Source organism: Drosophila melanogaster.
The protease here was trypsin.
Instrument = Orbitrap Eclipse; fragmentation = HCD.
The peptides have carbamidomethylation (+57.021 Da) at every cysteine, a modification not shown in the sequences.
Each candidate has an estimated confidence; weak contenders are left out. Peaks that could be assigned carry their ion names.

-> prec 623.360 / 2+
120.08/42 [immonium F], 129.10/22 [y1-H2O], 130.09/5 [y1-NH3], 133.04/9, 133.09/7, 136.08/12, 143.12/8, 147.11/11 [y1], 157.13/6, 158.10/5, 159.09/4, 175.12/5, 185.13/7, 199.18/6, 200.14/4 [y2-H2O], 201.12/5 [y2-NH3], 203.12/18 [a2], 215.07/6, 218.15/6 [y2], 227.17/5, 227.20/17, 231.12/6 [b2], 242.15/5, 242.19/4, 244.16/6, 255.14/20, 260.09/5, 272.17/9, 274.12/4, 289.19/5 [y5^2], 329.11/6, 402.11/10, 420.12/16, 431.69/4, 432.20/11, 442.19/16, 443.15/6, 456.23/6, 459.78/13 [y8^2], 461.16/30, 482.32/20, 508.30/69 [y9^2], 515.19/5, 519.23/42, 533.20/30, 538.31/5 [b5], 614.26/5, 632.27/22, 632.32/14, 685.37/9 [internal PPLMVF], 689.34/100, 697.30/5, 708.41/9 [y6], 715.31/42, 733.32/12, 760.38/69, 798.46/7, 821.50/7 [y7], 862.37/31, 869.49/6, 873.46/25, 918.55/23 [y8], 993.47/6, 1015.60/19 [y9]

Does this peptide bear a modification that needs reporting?
No, nothing to report.

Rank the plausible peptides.
* MVPPLMVFLAK (confidence 0.99)

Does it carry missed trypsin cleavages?
The peptide contains none.

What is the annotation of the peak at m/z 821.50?
m/z 821.50: y7, the last 7 residues (LMVFLAK), charge 1+.